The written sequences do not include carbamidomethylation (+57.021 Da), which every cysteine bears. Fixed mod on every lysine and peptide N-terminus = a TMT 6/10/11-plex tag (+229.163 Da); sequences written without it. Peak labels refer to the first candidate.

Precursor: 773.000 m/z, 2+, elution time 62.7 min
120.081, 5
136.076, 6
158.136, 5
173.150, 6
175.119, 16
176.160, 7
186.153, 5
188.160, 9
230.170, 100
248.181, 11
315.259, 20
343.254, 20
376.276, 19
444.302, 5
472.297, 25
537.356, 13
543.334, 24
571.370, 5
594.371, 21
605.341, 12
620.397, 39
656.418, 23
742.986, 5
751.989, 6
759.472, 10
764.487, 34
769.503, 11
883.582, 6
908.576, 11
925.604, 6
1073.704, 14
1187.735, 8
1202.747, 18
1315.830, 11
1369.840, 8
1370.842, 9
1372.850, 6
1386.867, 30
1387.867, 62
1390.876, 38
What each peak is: 230.170 [tag ion], 620.397 [y3], 764.487 [precursor-NH3++], 472.297 [b2], 543.334 [b3], 656.418 [b4], 343.254 [b1], 315.259 [a1], 376.276 [y1], 1202.747 [y8], 1073.704 [y7], 537.356 [y7++], 769.503 [b5], 908.576 [b6-NH3], 759.472 [y4-NH3], 925.604 [b6], 444.302 [a2], 120.081 [immonium F]
Possible identities:
1. IEAIIRPFK	99%
PTMs: only the fixed ones
Monoisotopic mass: 1543.9856 Da
Share of listed intensity explained: 58%
Taxon: Synechococcus elongatus
Neutral mass: 1543.985 Da

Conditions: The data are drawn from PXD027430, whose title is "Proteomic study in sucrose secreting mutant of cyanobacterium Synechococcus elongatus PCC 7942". Sampled organism(s): Synechococcus elongatus PCC 7942 = FACHB-805. The proteins had been digested by trypsin. Mass spectrometer: Q Exactive HF.